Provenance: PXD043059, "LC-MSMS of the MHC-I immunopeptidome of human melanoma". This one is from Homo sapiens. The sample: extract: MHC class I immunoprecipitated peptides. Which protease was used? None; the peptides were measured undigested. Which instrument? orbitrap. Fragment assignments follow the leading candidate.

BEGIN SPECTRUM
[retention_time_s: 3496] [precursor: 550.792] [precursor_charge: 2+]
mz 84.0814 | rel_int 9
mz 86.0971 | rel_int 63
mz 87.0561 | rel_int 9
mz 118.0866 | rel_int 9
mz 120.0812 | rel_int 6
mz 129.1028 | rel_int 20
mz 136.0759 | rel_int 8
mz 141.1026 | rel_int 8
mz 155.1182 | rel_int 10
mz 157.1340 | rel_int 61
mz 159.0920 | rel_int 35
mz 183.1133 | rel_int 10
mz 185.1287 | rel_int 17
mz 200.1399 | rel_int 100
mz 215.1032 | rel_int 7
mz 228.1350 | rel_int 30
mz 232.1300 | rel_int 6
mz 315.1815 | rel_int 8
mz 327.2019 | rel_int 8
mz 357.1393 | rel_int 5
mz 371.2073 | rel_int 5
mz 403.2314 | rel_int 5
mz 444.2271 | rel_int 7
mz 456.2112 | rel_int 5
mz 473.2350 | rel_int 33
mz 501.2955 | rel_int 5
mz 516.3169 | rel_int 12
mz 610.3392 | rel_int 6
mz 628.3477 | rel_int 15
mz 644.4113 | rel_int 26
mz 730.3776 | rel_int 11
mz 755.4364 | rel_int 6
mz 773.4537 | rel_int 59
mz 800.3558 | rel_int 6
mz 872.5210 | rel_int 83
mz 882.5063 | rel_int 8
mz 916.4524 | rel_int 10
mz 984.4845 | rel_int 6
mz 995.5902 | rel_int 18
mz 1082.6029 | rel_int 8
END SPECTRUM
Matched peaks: y1 at 118.09, y2 at 232.13, y5 at 473.24, y7 at 730.38, y8 at 916.45, b2 at 185.13, b3 at 371.21, b5 at 628.35, y2-NH3 at 215.10, y5-NH3 at 456.21, b5-H2O at 610.34, a2 at 157.13, int. WKE at 444.23, imm K-NH3 at 84.08, imm L/I at 86.10, imm N at 87.06, imm W at 159.09
Proposed sequence: ALWKEPGSNV [confident]
Chemical formula: C50H77N13O15 | Theoretical neutral mass: 1099.5662 Da | Matched intensity: 40% | Bonds covered: 5 of 9 | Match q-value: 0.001